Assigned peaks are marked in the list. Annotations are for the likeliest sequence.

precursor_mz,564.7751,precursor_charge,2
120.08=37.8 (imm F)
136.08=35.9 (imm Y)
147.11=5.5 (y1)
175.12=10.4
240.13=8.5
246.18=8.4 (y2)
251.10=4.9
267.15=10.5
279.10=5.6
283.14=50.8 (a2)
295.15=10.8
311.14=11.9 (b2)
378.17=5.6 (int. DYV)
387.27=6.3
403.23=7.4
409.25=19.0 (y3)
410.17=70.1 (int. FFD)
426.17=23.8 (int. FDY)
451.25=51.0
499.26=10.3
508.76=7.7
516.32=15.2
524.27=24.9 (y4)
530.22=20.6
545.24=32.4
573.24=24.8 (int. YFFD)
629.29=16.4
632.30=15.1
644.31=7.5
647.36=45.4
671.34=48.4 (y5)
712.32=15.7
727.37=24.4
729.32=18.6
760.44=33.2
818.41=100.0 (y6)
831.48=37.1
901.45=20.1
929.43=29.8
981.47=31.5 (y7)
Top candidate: FYFFDYVK
Match confidence: high, 99%
PTMs: none | Chemical formula: C60H73N9O13 | Error: +2.5 ppm | Explained intensity: 52% | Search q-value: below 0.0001 | Order not shown by the fragments: none
Probably co-isolated: DREEVTQALMEIVR [z=3] - 175.12 [y1], 387.27 [y3], 516.32 [y4], 530.22 [b4], 629.29 [b5], 647.36 [y5], 760.44 [y6], 831.48 [y7], 929.43 [b8]

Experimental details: The study covers Homo sapiens and Toxoplasma gondii RH. Recorded for this sample: strain: RH AP2XII-1 mAID / AP2XI-2 mAID; material: infected human foreskin fibroblast cells; genotype: AP2XII-1 and AP2XI-2 conditional double knockdown (auxin-inducible degron); treatment: indole-3-acetic acid (AP2 depletion); time: 48 h; medium: DMEM with 10% fetal bovine serum. enzyme=trypsin. The data come from Q Exactive HF.